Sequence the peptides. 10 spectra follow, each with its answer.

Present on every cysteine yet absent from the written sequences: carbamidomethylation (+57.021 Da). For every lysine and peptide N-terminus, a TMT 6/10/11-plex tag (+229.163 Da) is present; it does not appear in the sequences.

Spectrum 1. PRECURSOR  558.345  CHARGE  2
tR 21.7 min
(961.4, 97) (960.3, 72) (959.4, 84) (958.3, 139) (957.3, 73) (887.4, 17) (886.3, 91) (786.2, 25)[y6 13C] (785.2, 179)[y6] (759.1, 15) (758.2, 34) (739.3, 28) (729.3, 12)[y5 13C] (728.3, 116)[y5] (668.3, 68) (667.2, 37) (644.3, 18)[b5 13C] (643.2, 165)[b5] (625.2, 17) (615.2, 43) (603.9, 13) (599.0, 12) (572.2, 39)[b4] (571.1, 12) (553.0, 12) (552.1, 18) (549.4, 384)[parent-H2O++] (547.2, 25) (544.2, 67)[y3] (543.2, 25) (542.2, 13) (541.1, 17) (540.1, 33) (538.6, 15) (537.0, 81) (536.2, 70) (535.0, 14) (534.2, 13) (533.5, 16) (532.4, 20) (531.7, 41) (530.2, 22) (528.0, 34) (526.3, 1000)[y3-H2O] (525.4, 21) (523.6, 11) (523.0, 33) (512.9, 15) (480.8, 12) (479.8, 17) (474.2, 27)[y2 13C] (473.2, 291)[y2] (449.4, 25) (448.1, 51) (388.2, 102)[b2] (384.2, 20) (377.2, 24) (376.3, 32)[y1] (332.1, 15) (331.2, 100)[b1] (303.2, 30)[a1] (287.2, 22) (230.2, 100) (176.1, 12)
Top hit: TGPSAPK
Confidence: 0.95
Modifications: only the fixed ones; Theoretical neutral mass: 1114.6752 Da; Bonds covered: 5 of 6; Source protein: Atrial natriuretic peptide receptor 2 (Npr2, Q6VVW5); Location: 142-148

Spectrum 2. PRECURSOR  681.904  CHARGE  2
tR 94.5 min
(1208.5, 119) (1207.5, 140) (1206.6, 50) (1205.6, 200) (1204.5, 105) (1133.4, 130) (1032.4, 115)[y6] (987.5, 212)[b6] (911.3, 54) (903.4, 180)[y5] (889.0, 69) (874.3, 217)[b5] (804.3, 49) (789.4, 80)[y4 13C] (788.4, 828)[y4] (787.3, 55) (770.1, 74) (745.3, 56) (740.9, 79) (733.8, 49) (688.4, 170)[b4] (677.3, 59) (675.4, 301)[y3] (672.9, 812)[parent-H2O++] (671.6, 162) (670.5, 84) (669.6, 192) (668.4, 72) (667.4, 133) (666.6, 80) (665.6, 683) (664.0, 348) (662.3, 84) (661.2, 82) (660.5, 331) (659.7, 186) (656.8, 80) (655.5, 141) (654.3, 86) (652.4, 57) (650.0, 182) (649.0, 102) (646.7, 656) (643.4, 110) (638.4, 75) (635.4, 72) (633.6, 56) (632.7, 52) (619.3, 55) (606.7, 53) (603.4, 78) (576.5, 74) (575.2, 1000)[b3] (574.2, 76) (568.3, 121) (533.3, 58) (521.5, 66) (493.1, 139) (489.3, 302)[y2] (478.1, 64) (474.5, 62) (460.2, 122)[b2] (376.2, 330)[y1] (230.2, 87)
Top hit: TEDLWLK
Confidence: 0.99
Modifications: only the fixed ones; Theoretical neutral mass: 1361.7960 Da; Bonds covered: 6 of 6; Source protein: Dual serine/threonine and tyrosine protein kinase (Dstyk, Q6XUX1); Location: 616-622

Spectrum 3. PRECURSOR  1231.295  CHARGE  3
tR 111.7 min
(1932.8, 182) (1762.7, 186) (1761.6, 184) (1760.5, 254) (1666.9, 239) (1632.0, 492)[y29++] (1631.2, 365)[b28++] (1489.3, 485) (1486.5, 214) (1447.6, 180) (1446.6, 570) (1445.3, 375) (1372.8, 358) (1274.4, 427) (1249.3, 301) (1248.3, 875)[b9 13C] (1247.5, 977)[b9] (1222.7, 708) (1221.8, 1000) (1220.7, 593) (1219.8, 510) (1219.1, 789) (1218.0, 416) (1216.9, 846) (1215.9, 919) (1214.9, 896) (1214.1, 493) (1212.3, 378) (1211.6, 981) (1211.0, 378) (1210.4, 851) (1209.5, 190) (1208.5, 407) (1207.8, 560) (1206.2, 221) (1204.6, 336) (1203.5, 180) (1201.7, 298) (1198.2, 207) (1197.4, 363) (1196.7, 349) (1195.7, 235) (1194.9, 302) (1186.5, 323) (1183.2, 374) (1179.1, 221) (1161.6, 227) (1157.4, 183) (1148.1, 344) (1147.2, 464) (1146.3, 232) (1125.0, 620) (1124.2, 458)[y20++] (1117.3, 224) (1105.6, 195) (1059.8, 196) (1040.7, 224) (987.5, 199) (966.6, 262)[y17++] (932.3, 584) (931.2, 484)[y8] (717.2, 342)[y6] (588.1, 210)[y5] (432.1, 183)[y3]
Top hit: AETPIEEFTPTPAFPALQYLESVDVEGVAWR
Confidence: 0.90
Modifications: only the fixed ones; Theoretical neutral mass: 3690.8660 Da; Bonds covered: 8 of 30; Source protein: SH3 and multiple ankyrin repeat domains protein 3 (Shank3, Q4ACU6); Location: 590-620

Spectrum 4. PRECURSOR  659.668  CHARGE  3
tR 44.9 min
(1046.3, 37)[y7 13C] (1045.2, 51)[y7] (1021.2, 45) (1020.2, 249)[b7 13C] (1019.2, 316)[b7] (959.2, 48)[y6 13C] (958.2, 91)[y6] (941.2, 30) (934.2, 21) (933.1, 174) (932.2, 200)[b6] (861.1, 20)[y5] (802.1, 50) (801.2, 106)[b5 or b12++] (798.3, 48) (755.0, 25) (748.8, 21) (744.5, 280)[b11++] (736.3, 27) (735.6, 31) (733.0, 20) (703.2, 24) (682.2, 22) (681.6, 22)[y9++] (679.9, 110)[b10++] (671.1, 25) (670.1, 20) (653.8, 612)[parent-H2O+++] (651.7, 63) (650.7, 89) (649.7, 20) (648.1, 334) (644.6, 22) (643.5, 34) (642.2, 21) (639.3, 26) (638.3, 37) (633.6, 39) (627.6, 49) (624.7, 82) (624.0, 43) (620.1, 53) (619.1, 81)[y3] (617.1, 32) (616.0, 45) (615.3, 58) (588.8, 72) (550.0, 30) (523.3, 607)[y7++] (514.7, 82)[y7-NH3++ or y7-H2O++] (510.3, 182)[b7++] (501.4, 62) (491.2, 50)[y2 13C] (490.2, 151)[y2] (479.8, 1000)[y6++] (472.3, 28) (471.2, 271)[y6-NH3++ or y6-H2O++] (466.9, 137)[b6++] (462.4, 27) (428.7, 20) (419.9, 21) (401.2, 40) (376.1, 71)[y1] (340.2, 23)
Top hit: QGAEWMSPNQENK
Confidence: 0.99
Modifications: only the fixed ones; Theoretical neutral mass: 1975.9828 Da; Bonds covered: 7 of 12; Source protein: Protocadherin 9 (Pcdh9, F8VPK8); Location: 852-864

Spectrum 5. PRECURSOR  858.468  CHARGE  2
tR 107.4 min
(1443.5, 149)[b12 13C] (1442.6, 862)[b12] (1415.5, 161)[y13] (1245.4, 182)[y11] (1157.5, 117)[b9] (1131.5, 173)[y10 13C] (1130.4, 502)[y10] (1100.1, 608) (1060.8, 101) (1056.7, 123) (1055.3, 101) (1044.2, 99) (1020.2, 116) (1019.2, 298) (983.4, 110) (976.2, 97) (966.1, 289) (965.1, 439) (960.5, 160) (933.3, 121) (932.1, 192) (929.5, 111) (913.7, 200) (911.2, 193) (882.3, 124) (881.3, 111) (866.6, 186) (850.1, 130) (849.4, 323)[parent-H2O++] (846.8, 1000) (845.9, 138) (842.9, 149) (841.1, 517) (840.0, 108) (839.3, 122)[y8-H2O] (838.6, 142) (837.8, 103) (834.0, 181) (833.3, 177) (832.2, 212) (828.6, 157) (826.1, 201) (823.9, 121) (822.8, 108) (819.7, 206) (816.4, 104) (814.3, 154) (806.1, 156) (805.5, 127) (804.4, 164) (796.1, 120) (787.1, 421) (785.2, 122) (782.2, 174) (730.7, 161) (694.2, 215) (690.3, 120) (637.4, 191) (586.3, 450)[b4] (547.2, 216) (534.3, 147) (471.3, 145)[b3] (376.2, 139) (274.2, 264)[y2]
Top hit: AAVDSWNAIVADVR
Confidence: 0.90
Modifications: only the fixed ones; Theoretical neutral mass: 1714.9205 Da; Bonds covered: 5 of 13; Source protein: E3 ubiquitin-protein ligase DZIP3 (Dzip3, Q7TPV2); Location: 909-922

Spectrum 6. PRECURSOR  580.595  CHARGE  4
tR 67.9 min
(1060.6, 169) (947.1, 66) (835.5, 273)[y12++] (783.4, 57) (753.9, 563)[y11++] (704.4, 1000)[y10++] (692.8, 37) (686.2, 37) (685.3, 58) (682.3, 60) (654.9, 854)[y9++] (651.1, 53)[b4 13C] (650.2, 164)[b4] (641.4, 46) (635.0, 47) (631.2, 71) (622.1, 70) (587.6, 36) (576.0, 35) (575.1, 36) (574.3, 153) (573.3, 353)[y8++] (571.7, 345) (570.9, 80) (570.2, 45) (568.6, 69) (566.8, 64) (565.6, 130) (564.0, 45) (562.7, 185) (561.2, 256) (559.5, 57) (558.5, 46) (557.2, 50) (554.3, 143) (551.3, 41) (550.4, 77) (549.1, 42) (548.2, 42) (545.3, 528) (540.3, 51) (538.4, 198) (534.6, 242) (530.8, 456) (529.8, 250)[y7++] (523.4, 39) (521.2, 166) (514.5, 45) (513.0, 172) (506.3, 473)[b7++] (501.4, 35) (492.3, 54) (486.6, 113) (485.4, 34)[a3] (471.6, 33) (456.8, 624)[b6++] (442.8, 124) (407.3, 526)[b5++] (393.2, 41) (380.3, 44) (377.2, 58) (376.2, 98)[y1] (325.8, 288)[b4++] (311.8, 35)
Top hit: LGLHYVVYSGLENIRK
Confidence: 0.99
Modifications: only the fixed ones; Theoretical neutral mass: 2318.3516 Da; Bonds covered: 7 of 15; Source protein: NmrA-like family domain-containing protein 1 (Nmral1, Q8K2T1); Location: 114-129

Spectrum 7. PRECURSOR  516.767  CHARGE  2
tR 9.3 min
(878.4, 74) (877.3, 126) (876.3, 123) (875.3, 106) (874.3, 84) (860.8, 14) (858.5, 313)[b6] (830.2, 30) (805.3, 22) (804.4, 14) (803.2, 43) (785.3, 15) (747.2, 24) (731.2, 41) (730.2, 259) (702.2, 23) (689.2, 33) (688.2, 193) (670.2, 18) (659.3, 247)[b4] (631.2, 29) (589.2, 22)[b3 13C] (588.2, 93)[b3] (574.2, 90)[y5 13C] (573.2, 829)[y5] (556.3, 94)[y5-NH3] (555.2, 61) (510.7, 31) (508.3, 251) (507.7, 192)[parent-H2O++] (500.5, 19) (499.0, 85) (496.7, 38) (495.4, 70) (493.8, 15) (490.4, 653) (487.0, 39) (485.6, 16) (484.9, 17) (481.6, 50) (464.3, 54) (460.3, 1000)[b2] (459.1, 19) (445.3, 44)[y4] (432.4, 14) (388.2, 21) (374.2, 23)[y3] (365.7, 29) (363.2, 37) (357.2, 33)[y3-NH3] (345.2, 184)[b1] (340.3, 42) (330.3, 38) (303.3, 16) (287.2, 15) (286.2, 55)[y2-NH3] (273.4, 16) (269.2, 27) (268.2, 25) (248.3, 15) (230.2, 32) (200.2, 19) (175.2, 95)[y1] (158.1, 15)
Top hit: DDQAAQR
Confidence: 0.99
Modifications: only the fixed ones; Theoretical neutral mass: 1031.5199 Da; Bonds covered: 5 of 6; Source protein: Dehydrogenase/reductase SDR family member 13 (Dhrs13, Q5SS80); Location: 296-302

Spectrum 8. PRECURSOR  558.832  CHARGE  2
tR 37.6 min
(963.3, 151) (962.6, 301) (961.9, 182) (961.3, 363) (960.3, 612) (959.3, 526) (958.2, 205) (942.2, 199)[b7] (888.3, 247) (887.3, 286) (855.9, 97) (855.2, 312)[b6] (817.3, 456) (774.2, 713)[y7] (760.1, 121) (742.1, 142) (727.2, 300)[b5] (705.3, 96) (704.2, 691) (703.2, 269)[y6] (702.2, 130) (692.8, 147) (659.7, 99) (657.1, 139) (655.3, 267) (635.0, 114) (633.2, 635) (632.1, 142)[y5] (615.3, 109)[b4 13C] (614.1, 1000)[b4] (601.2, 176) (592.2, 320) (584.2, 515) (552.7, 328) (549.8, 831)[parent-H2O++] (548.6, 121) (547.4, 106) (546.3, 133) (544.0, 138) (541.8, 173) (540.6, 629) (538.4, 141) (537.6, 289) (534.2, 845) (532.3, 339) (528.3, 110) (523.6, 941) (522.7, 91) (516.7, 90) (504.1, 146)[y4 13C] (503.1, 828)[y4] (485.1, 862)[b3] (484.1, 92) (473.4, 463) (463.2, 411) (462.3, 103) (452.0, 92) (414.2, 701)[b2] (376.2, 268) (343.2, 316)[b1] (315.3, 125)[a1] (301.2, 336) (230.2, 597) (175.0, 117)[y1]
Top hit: LAAELQSR
Confidence: 0.99
Modifications: only the fixed ones; Theoretical neutral mass: 1115.6502 Da; Bonds covered: 7 of 7; Source protein: Diacylglycerol lipase-alpha (Dagla, Q6WQJ1); Location: 768-775

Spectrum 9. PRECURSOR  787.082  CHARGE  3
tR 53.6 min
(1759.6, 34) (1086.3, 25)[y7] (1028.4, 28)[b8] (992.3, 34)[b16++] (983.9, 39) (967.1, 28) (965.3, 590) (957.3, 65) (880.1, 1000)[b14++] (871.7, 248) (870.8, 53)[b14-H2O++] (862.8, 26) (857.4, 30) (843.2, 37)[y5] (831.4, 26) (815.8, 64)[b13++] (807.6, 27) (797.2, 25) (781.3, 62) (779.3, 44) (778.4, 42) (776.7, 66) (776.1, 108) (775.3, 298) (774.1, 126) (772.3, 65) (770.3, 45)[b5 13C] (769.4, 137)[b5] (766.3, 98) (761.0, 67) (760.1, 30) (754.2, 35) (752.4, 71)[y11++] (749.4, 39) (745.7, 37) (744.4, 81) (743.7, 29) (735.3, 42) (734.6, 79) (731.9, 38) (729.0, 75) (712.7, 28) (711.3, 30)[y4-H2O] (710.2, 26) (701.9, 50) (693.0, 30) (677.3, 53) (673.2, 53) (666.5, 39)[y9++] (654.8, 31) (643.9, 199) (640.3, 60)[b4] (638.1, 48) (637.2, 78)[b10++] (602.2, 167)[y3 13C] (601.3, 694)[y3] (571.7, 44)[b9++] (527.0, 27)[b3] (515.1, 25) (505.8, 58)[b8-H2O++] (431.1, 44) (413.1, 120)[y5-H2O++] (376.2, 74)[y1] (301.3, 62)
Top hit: SPLIESTANMENNQPQK
Confidence: 0.99
Modifications: only the fixed ones; Theoretical neutral mass: 2358.2255 Da; Bonds covered: 11 of 16; Source protein: Protein phosphatase 1 regulatory subunit 12A (Ppp1r12a, Q9DBR7); Location: 299-315

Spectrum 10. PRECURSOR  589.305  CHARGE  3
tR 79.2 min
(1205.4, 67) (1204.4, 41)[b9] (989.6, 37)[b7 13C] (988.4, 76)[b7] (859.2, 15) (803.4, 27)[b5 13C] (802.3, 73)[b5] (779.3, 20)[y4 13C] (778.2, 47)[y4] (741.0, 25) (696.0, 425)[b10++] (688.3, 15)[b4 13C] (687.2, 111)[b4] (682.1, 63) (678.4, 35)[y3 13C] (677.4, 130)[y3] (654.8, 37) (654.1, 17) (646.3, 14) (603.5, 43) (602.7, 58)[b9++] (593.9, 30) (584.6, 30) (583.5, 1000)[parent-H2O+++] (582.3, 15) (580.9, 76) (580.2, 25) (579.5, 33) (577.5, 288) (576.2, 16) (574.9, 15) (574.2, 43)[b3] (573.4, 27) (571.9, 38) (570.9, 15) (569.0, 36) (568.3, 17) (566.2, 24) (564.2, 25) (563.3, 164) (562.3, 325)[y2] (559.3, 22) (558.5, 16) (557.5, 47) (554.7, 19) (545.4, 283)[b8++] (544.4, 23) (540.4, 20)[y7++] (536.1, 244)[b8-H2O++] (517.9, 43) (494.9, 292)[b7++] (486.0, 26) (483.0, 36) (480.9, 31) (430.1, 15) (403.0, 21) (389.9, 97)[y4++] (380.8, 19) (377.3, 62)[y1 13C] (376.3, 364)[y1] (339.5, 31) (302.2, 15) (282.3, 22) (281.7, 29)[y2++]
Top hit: TDQLDGETDWK
Confidence: 0.99
Modifications: only the fixed ones; Theoretical neutral mass: 1764.8936 Da; Bonds covered: 7 of 10

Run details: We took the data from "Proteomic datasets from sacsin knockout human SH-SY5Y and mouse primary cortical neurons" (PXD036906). The sample analysed here came from Mus musculus. The peptides come from proteins digested with trypsin. Fragmented using CID. Fragment masses are of low resolution, good to about 0.5 m/z.